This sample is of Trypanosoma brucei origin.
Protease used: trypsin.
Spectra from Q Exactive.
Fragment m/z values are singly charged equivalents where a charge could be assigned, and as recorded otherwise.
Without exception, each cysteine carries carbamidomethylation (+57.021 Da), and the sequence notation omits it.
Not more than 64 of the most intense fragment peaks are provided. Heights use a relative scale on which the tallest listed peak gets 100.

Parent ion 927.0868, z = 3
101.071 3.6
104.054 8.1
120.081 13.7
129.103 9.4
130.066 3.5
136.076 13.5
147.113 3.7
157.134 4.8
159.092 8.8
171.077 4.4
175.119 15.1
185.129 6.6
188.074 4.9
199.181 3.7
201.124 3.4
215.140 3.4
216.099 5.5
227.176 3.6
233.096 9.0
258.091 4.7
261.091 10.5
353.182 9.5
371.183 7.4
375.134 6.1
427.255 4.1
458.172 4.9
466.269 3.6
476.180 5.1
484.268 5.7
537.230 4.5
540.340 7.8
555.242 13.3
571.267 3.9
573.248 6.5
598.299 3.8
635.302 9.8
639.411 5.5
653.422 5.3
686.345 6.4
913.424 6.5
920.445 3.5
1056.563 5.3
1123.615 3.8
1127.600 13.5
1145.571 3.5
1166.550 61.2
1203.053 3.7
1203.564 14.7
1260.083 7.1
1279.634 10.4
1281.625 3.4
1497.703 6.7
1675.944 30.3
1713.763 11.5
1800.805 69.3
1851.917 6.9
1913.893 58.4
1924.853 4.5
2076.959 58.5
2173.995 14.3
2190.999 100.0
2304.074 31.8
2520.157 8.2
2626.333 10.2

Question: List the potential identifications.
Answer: {"MENTLNYISSELDEQEREEFFR": "99%"}

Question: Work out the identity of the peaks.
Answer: immonium Q at 101.071, immonium M at 104.054, immonium F at 120.081, immonium Y at 136.076, y1+ at 175.119, internal IS at 201.124, internal TL at 215.140, internal NT at 216.099, a2+ at 233.096, b2+ at 261.091, b3+ at 375.134, b4-H2O+ at 458.172, b4+ at 476.180, y4+ at 598.299, y9++ at 635.302, y20++ at 1260.083, y11+ at 1497.703, y13+ at 1713.763, y14+ at 1800.805, y15+ at 1913.893, y16+ at 2076.959, y17-NH3+ at 2173.995, y17+ at 2190.999, y18+ at 2304.074

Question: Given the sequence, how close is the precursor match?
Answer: The calculated m/z equals 927.0887; accordingly, the error equals -2.1 ppm.

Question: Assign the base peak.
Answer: The signal at m/z 2190.999 corresponds to y17+, namely the last 17 residues (NYISSELDEQEREEFFR), charge 1+.